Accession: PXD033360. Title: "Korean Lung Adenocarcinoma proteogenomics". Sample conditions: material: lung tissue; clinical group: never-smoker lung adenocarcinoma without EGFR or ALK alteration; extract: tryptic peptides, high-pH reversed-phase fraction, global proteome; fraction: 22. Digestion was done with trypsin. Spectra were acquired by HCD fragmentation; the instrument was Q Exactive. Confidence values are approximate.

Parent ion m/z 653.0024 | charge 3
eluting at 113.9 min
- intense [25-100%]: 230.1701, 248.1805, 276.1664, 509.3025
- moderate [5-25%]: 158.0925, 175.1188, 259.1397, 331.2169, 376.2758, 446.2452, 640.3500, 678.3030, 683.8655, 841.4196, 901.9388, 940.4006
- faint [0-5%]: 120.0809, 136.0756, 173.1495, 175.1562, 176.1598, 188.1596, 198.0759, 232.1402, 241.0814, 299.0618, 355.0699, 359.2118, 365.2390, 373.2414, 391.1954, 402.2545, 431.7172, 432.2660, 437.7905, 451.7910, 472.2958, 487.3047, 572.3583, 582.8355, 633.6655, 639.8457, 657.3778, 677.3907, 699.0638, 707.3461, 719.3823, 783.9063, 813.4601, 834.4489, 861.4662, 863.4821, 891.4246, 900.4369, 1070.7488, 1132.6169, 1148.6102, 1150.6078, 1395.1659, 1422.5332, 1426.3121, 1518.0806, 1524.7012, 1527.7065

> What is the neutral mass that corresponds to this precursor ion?
Neutral mass = 3 × (m/z − 1.00728) = 1955.985 Da.

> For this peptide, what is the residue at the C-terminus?
Residue: arginine (R).

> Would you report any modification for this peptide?
Yes. Reportable: a TMT 6/10/11-plex tag on the N-terminus and a TMT 6/10/11-plex tag on K3.

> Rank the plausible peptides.
[TMT6plex]-TDK[TMT6plex]VDFDSAEDTR
Estimated confidence: 0.99

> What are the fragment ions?
175.1188 y1; 276.1664 y2; 391.1954 y3; 678.3030 y6; 940.4006 y8; 331.2169 b1; 446.2452 b2; 402.2545 b3(2+); 451.7910 b4(2+); 509.3025 b5(2+); 582.8355 b6(2+); 640.3500 b7(2+); 683.8655 b8(2+); 719.3823 b9(2+); 783.9063 b10(2+); 841.4196 b11(2+); 158.0925 y1-NH3; 259.1397 y2-NH3; 572.3583 internal DK[TMT6plex]V; 120.0809 Imm-F; 230.1701 tag ion

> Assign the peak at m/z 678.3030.
The peak at m/z 678.3030 comes from y6, that is, the last 6 residues (SAEDTR), charge 1+.

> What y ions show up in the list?
y1, y2, y3, y6 and y8.

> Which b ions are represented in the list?
b1, b2, b3, b4, b5, b6, b7, b8, b9, b10 and b11.

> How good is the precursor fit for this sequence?
The error is +0.6 ppm relative to the theoretical m/z of 653.0020.